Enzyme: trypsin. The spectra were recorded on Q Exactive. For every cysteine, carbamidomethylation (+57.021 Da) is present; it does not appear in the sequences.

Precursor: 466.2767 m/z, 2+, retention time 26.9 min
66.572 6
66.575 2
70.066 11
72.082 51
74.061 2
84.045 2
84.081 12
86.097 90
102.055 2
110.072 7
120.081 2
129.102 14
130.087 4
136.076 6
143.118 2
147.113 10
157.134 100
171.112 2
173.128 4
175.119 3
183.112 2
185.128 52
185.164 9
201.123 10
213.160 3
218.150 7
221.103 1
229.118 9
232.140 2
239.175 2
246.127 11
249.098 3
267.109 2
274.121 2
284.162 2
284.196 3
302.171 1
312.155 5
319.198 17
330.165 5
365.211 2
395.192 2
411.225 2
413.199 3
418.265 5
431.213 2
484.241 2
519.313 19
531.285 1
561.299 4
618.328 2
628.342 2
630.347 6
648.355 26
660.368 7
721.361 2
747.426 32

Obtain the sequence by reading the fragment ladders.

The precursor m/z of 466.2767 at charge 2+ translates to a neutral mass of 930.539 Da.

Reading the y ions from the C-terminus, with water plus a proton (19.018) as the start:
y1 147.113: +128.095 = K
y2 218.150: +71.037 = A
y3 319.198: +101.048 = T
y4 418.265: +99.067 = V
y5 519.313: +101.048 = T
y6 648.355: +129.042 = E
y7 747.426: +99.071 = V
Spacing between the final y ion and MH+: 184.12 = a mass that would fit A + L/I

b ladder as read from the N-terminus, with a proton (1.007) as the base:
b2 185.128: +184.121 = a mass that would fit A + L/I
b3 284.196: +99.068 = V

From these steps alone: [184.121]VETVTAK.

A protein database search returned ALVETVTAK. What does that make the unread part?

The gap of 184.121 is AL, calculated 184.121.
Peptide mass: 930.539 Da (calculated).

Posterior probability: 99%
Fragment assignments:
72.082  Imm-V
74.061  Imm-T
84.045  Imm-E-H2O
84.081  Imm-K-NH3
86.097  Imm-L/I
102.055  Imm-E
129.102  y(1)-H2O
130.087  y(1)-NH3
147.113  y(1)
157.134  a(2)
185.128  b(2)
185.164  int(LV-CO)
201.123  y(2)-NH3
213.160  int(LV)
218.150  y(2)
229.118  int(VE)
284.196  b(3)
302.171  y(3)-NH3
312.155  int(VET-H2O)
319.198  y(3)
330.165  int(VET)
365.211  y(7)-H2O++
418.265  y(4)
431.213  int(ETVT)
519.313  y(5)
630.347  y(6)-H2O
648.355  y(6)
747.426  y(7)